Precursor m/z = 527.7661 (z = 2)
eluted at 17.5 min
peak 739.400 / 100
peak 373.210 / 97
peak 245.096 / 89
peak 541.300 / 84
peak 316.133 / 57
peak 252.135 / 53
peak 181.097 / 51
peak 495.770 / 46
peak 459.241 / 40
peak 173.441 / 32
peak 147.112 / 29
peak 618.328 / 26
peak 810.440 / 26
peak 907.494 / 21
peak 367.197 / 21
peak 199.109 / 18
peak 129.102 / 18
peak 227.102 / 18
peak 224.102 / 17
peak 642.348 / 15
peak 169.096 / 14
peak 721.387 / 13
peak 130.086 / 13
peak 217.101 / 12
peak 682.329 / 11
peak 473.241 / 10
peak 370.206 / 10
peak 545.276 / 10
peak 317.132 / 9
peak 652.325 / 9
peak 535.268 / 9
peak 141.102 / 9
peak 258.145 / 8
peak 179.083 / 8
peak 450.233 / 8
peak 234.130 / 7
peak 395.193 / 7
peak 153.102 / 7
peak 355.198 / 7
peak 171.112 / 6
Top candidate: M(ox)PAPTPAPEK
Est. probability: 0.99
Competing matches: nothing close
Mods: oxidation on M1
Molecular formula: C46H75N11O15S
Matched intensity: 85%
Bond coverage: 7 of 9
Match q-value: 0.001
From protein: Major outer membrane protein (HMPREF0397_1003, D5RCR8)
Species: Fusobacterium nucleatum
Termini: one end was not made by the enzyme
Order not fixed by the main ion series: P6-A7, P8-E9
Identified fragments: 129.102: y1-H2O, 130.086: y1-NH3, 141.102: internal PA-CO, 147.112: y1, 169.096: internal PA, 171.112: internal PT-CO, 181.097: b2-CH4SO, 199.109: internal PT, 217.101: a2, 227.102: internal PE, 245.096: b2, 252.135: b3-CH4SO, 258.145: y2-H2O, 316.133: b3, 355.198: y3-H2O, 367.197: internal PAPT, 370.206: y7 2+, 373.210: y3, 395.193: internal PAPE, 450.233: b5-CH4SO, 495.770: prec-CH4SO 2+, 541.300: y5, 618.328: b7-CH4SO, 642.348: y6, 682.329: b7, 721.387: y7-H2O, 739.400: y7, 810.440: y8, 907.494: y9

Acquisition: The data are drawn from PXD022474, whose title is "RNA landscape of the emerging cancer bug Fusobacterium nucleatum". The sample under study is from Fusobacterium nucleatum subsp. nucleatum ATCC 23726. Conditions of this sample: strain: ATCC 23726. Digested with trypsin. Run on Orbitrap Fusion, fragmented with HCD.